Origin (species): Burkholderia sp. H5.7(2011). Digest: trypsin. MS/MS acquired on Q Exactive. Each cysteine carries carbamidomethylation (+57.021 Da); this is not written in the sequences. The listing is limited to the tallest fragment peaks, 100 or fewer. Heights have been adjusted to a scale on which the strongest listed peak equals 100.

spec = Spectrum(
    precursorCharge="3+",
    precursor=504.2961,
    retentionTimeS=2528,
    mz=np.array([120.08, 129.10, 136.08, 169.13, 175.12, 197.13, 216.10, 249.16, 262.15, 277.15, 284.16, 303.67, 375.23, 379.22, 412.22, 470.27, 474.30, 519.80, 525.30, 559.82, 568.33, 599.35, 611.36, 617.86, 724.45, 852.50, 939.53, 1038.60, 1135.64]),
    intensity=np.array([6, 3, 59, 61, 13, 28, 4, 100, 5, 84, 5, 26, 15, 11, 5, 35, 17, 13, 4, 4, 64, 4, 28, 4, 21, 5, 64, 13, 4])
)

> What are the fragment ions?
175.12 is y1 +R | 262.15 is y2 +S | 375.23 is y3 +I | 474.30 is y4 +V | 611.36 is y5 +H | 724.45 is y6 +L | 852.50 is y7 +Q | 939.53 is y8 +S | 470.27 is y8^2 | 1038.60 is y9 +V | 519.80 is y9^2 | 568.33 is y10^2 +P | 379.22 is y10^3 | 617.86 is y11^2 +V | 277.15 is b2 +LY | 559.82 is b10-18^2 | 249.16 is a2 | 169.13 is internal VP-28 | 197.13 is internal VP | 216.10 is internal SQ | 284.16 is internal PVS | 412.22 is internal PVSQ | 525.30 is internal PVSQL | 136.08 is imm(Y)

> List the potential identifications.
LYVPVSQLHVISR 99%